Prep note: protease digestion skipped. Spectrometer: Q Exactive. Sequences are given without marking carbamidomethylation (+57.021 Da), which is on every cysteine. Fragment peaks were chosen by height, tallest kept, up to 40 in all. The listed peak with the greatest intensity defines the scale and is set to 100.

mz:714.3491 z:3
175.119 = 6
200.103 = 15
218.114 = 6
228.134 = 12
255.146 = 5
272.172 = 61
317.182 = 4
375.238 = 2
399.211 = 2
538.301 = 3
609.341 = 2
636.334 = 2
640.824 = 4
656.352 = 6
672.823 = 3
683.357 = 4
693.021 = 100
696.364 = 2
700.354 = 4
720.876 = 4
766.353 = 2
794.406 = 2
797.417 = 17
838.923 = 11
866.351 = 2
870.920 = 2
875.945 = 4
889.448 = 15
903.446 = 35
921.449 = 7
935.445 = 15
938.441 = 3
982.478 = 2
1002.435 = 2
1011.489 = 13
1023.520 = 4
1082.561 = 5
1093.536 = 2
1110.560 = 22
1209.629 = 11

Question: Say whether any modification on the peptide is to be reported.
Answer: Yes, list oxidation on M2.

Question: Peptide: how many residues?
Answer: A total of 18 residues.

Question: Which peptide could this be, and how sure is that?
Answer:
  SM[+15.9949]RYFETAVSRPGLEEPR (90%)

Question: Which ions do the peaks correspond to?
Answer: y1 (175.119), y2 (272.172), y7 (797.417), y7²⁺ (399.211), y12²⁺ (656.352), y13²⁺ (720.876), y14²⁺ (794.406), y15²⁺ (875.945), y16³⁺ (636.334), b8 (1002.435), b11²⁺ (672.823), b15²⁺ (870.920), b16²⁺ (935.445), y2-NH3 (255.146), y9-NH3 (1023.520), b6-CH4SO (766.353), b8-CH4SO (938.441), prec-CH4SO³⁺ (693.021)